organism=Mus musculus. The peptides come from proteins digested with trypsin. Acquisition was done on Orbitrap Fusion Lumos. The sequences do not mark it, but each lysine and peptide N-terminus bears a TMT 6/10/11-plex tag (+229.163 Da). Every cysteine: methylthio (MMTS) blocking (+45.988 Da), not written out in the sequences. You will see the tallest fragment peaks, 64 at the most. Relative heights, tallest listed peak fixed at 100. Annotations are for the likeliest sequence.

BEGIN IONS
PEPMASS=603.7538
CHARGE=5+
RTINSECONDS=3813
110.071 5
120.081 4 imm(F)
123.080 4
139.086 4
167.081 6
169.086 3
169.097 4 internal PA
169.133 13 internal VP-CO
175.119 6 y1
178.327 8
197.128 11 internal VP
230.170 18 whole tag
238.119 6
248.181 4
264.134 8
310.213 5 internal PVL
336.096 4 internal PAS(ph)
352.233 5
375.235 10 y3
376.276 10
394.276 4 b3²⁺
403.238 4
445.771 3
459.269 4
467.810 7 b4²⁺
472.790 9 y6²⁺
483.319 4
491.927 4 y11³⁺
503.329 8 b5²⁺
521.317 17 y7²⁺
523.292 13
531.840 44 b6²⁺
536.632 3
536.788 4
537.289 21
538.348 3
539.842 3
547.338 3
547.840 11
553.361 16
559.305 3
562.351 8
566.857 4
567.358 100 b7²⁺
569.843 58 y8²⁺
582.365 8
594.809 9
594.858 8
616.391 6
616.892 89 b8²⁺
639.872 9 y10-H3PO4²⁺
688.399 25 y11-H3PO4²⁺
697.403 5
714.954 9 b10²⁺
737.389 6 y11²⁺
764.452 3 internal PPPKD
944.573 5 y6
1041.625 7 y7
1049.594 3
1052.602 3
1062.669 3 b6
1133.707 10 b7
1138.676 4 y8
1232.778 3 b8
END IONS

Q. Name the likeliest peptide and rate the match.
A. KTVFAGAVPVLPAS(ph)PPPKDSLR (confidence 99%)

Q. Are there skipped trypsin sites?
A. The count is 2, after K1 and K18.

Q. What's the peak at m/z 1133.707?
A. Peak at m/z 1133.707, assigned b7: the first 7 residues (KTVFAGA), charge 1+.

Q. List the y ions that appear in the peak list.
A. y1, y3, y6, y7, y8 and y11.

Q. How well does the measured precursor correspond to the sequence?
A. Computed m/z 603.7540, giving -0.4 ppm error.